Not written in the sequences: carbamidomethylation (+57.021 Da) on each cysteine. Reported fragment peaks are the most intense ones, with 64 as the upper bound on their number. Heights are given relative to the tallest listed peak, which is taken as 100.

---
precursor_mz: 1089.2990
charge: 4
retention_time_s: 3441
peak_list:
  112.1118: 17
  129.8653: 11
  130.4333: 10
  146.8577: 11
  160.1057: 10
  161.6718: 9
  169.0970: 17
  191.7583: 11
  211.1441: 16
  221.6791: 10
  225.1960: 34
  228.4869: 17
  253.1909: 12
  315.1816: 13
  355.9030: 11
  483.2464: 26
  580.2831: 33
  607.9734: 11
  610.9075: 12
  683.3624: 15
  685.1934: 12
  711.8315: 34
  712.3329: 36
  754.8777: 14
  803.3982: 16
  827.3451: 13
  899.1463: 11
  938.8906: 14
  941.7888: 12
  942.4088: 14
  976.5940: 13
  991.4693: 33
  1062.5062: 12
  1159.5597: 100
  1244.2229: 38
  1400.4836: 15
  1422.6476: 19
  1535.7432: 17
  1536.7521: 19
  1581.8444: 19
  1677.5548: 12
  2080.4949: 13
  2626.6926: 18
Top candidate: [Delta:H(2)C(2)]-ILDDLSPHDQFDLISFSSEATTWKPLLVPASTENVNEAK [doubtful]
Annotation: 112.1118 a1; 169.0970 int. PA; 211.1441 int. PL; 225.1960 a2; 253.1909 b2; 315.1816 int. WK; 483.2464 b4; 580.2831 y11 2+; 683.3624 b6; 711.8315 b12 2+; 712.3329 b12 2+ isotope; 991.4693 y9; 1062.5062 y10; 1159.5597 y11; 1422.6476 b12; 1535.7432 b13; 1536.7521 b13 isotope; 1581.8444 y15

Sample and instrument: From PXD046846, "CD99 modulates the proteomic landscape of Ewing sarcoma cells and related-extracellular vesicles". The specimen is from Homo sapiens. Recorded for this sample: strain: TC-71; material: extracellular vesicles from cell culture medium; health: Ewing sarcoma; medium: IMDM with 10% vesicle-depleted fetal bovine serum; time: 24 h conditioning; extract: RIPA lysate, tryptic digest. Proteins were digested with trypsin. Measurements were performed with Q Exactive as the instrument.